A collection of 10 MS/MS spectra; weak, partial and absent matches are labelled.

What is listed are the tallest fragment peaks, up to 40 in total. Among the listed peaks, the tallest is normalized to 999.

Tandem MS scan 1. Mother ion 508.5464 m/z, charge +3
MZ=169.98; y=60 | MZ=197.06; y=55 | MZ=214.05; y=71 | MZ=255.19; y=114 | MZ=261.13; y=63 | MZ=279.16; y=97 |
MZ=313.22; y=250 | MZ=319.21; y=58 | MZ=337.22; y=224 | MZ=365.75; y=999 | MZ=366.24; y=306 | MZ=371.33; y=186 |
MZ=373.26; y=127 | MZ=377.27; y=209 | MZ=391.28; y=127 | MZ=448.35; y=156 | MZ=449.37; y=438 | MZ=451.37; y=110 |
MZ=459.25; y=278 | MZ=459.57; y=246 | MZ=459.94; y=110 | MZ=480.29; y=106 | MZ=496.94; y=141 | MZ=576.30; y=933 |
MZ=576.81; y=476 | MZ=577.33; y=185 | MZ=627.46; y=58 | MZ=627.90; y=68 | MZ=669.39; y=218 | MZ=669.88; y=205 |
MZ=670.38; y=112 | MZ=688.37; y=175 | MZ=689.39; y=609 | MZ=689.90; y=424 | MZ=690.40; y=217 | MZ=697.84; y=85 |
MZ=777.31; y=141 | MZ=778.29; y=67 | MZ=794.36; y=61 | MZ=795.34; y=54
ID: not identified

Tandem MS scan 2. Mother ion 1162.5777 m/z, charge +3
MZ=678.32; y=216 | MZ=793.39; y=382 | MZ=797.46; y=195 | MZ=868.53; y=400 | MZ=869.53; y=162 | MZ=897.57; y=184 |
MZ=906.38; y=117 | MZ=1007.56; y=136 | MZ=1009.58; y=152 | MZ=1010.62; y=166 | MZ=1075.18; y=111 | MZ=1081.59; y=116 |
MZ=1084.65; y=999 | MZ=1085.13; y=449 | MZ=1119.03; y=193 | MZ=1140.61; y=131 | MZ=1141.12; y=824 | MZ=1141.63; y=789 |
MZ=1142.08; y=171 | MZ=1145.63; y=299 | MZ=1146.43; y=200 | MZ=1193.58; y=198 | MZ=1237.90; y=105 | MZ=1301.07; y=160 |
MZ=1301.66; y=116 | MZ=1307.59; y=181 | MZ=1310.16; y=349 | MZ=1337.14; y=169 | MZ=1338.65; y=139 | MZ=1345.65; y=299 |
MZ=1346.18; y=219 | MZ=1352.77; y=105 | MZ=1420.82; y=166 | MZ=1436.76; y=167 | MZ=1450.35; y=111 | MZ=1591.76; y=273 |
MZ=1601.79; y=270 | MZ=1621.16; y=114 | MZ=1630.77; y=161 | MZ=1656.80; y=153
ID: VQPDMIIAPQVMGGELLAMALNGETLDSDAVMR (90%)
Elemental formula: C148H249N39O49S4; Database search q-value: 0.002; From protein: Voltage-gated potassium channel (BAE30_06225, A0A1E7YXF2); Position in protein: 374-406
Fragment matches:
y6: 678.32
y7 +D: 793.39
y8 +L: 906.38
y9 +T: 1007.56
y11 +GE: 1193.58
y12 +N: 1307.59
y26^2: 1345.65
b7: 797.46
b8 +A: 868.53
b32^2: 1656.80
a13: 1352.77
y13 or b14-NH3: 1420.82
b8 13C: 869.53

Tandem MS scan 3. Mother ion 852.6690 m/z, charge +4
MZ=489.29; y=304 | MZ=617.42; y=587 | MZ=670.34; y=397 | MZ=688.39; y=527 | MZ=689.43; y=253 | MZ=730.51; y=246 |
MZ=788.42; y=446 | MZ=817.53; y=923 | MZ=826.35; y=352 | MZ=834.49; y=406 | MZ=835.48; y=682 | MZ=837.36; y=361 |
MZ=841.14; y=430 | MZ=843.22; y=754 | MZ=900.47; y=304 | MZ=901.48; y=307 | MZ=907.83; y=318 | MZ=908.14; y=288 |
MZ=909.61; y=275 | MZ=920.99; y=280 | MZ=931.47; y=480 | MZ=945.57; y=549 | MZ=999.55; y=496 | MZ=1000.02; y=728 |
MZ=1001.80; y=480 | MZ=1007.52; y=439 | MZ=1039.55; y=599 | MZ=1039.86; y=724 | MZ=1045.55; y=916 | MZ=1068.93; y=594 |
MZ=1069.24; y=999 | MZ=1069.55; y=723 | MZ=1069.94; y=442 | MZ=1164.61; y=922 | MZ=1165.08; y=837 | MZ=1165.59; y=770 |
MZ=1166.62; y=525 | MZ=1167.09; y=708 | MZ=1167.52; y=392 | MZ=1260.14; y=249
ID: MDIQTVDQQYQQLQQEAQGVMQSLQTLAGK (60%)
Fragment matches:
y5: 489.29
y6 +Q: 617.42
y7 +L: 730.51
y8 +S: 817.53
y9 +Q: 945.57
b6: 688.39
b8 +DQ: 931.47
b6-H2O: 670.34
b6 13C: 689.43

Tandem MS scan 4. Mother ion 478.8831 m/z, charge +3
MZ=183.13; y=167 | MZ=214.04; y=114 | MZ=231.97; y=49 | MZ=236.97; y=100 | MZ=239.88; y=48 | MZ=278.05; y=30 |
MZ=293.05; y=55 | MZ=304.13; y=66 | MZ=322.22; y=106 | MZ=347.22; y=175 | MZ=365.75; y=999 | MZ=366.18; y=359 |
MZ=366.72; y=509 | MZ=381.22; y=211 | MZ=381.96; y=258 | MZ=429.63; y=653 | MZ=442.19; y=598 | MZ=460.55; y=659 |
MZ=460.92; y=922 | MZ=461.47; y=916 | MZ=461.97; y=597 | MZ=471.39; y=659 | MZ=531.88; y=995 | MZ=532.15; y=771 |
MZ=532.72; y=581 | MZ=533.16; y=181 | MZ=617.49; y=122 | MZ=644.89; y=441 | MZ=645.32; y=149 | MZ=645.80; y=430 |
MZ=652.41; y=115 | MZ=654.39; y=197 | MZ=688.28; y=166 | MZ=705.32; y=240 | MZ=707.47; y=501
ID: unidentified

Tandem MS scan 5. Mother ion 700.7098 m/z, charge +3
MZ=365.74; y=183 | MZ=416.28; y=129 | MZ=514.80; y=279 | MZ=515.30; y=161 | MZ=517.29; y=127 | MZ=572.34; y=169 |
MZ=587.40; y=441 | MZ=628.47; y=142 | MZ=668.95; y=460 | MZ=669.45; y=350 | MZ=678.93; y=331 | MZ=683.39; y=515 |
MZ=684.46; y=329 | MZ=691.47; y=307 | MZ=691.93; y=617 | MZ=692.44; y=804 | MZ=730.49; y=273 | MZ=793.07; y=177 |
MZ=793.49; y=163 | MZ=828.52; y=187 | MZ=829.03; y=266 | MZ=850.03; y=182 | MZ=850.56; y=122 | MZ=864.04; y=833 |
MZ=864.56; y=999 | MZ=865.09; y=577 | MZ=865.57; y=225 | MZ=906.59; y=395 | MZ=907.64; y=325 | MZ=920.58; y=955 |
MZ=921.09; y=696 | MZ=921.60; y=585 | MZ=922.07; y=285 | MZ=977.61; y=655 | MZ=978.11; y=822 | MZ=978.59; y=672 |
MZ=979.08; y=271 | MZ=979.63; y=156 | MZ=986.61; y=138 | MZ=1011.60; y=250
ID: NLTQRGPLRSC(+57.02)VMAAAINK (70%)
Fragment matches:
y6: 587.40
b12^2: 691.93
b14^2 +MA: 793.07
b15^2 +A: 828.52
b16^2 +A: 864.04
b17^2 +I: 920.58
b18^2 or y9: 977.61

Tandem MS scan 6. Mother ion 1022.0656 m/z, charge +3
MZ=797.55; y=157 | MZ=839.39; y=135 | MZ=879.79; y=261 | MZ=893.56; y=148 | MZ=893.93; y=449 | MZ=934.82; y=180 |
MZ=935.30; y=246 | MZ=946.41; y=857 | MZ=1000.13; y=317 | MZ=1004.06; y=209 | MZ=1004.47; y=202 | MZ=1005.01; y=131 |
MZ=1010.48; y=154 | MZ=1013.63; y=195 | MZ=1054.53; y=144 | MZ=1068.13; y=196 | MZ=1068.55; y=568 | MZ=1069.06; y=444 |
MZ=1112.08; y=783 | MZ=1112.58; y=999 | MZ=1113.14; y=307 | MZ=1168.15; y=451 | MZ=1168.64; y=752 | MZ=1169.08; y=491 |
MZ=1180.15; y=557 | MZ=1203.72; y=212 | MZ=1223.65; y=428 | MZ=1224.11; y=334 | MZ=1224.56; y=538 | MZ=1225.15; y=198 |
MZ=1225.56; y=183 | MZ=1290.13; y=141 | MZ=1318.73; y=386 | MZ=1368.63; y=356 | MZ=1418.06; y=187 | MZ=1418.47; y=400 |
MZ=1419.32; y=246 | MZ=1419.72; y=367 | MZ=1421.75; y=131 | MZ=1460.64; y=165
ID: no confident match

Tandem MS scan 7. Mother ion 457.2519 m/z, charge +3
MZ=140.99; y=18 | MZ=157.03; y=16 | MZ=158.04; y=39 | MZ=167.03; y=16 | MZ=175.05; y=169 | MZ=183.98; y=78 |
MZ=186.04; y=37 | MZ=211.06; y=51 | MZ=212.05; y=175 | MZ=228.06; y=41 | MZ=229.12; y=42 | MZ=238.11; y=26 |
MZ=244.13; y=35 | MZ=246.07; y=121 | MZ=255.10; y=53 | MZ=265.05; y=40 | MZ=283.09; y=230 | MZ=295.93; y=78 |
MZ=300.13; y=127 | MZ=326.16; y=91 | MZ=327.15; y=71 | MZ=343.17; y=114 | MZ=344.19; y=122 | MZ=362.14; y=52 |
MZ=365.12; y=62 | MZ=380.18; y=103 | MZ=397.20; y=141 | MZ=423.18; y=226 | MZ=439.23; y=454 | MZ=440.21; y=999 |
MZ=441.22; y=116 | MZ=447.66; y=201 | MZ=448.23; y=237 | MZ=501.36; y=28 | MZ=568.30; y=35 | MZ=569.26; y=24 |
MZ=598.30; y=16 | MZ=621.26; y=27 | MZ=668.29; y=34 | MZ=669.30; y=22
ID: no peptide assigned

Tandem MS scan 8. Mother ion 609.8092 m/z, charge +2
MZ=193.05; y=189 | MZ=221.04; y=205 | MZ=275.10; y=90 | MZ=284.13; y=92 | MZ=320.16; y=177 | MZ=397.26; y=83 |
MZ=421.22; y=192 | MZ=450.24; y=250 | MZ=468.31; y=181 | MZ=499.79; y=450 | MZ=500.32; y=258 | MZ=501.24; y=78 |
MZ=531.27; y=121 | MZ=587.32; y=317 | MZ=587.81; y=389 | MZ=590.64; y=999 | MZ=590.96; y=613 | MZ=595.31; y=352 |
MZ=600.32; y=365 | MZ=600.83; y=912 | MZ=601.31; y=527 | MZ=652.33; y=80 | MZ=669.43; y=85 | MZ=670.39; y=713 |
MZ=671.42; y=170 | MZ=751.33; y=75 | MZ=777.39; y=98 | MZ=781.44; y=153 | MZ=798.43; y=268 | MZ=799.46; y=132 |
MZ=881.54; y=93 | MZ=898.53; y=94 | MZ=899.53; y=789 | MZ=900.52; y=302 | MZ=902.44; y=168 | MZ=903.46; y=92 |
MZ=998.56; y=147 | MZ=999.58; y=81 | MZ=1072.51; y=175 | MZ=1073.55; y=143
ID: none found

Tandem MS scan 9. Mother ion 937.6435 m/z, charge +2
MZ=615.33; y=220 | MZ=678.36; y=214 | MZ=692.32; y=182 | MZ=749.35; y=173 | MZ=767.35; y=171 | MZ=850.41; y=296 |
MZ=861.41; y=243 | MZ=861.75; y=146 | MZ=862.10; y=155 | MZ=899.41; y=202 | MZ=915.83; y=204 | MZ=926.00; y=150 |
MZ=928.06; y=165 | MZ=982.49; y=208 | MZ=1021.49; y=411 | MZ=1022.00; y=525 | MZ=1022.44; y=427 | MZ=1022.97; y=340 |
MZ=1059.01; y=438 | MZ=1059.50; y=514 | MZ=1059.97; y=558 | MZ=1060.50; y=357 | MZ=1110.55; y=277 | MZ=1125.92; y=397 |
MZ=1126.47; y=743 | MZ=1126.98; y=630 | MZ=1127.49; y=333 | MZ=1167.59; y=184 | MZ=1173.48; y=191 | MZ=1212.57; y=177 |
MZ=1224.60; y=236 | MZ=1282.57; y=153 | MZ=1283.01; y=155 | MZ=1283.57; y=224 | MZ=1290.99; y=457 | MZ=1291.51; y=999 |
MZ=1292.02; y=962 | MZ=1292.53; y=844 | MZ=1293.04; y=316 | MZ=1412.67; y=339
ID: unassigned

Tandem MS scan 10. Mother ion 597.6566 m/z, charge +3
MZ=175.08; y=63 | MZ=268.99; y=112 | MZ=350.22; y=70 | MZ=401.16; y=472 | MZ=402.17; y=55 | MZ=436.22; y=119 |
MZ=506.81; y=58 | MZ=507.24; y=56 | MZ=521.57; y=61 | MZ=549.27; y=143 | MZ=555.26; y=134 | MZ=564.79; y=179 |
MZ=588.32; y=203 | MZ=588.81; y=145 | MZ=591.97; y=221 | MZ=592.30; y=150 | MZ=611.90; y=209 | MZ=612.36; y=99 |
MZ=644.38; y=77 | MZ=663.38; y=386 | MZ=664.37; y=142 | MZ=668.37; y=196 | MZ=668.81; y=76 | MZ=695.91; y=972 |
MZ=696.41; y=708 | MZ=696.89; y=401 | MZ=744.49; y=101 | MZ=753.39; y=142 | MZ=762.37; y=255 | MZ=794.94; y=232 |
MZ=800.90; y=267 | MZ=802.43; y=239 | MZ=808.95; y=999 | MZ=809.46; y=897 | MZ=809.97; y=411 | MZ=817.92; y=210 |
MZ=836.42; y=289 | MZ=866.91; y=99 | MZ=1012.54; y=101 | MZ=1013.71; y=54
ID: REDITFPIRPYVER (99%)
Elemental formula: C81H127N23O23; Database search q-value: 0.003
Fragment matches:
y1 +R: 175.08
y5: 663.38
y9^2: 588.81
y11^2 +IT: 695.91
y12^2 +D: 753.39
y13^2 +E: 817.92
b3 +RED: 401.16
b6 +ITF: 762.37
b9^2 +PIR: 564.79
b13^2: 808.95
y4-NH3: 549.27
y6-NH3: 802.43
y8-NH3: 1012.54
b2-NH3: 268.99
precursor-H2O^3: 591.97
b3 13C: 402.17
y5 13C: 664.37
y8-NH3 13C: 1013.71

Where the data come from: The sample is from Acidithiobacillus caldus. Cells pelleted, proteins acetone-precipitated, urea/thiourea dissolved, reduced, alkylated, digested with LysC and trypsin, STAGE-tip cleanup; nanoUPLC HSS T3 C18, 180 min gradient, LTQ Orbitrap Elite positive mode, CID ion-trap MS/MS. Proteolytic enzyme: trypsin. Instrument of acquisition: LTQ Orbitrap Elite. The fragment scans are low resolution (about ±0.5 m/z).